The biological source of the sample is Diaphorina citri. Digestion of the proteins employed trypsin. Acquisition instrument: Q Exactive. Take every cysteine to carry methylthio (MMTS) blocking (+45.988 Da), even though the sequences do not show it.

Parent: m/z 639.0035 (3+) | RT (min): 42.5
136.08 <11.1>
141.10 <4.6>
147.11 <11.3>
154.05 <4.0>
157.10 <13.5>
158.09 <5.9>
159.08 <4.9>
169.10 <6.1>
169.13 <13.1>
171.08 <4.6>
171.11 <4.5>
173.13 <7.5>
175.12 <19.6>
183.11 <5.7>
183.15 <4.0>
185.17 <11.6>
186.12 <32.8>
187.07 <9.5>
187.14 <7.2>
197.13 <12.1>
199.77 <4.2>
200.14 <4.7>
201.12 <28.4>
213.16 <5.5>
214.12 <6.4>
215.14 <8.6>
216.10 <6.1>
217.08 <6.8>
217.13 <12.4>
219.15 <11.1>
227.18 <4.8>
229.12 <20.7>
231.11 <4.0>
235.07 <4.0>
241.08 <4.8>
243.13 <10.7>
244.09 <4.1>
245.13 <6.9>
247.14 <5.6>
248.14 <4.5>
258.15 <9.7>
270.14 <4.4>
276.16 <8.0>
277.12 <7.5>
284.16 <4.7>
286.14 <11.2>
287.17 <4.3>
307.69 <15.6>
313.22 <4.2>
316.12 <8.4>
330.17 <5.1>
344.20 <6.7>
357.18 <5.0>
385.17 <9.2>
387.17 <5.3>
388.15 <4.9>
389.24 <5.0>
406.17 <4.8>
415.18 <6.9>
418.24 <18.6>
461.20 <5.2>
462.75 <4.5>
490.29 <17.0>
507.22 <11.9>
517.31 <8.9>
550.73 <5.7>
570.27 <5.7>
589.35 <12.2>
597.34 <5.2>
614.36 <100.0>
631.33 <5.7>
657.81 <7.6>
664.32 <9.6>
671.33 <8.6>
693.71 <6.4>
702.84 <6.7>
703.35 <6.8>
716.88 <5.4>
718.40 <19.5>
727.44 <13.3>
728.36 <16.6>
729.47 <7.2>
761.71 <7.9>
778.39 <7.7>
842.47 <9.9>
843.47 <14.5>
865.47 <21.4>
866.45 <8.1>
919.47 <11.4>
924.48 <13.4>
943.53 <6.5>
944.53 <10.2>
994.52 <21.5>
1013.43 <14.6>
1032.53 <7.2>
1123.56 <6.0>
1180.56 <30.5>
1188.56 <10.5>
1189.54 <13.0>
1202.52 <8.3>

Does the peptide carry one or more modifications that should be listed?
Modified: yes (deamidation on N7).

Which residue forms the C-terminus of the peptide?
Arginine, R.

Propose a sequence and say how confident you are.
SAKPTAN[Deamidated]GPFTDLPVSGVR
Confidence: high
Alternatives: none

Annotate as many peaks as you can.
614.36 y6 | 175.12 y1 | 418.24 y4 | 728.36 b8 | 307.69 y6 2+ | 727.44 y7 | 1188.56 b12 | 842.47 y8 | 385.17 internal-PTAN[Deamidated] | 517.31 y5 | 671.33 b7 | 943.53 y9 | 158.09 y1-NH3 | 597.34 y6-NH3 | 461.20 internal-PFTD | 330.17 internal-TDL | 159.08 b2 | 284.16 internal-PVS | 270.14 b3-NH3 | 287.17 b3 | 244.09 internal-AN[Deamidated]G

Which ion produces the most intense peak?
The annotation at m/z 614.36 is y6, which stands for the last 6 residues (PVSGVR), charge 1+.

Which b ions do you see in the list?
b2, b3, b7, b8 and b12.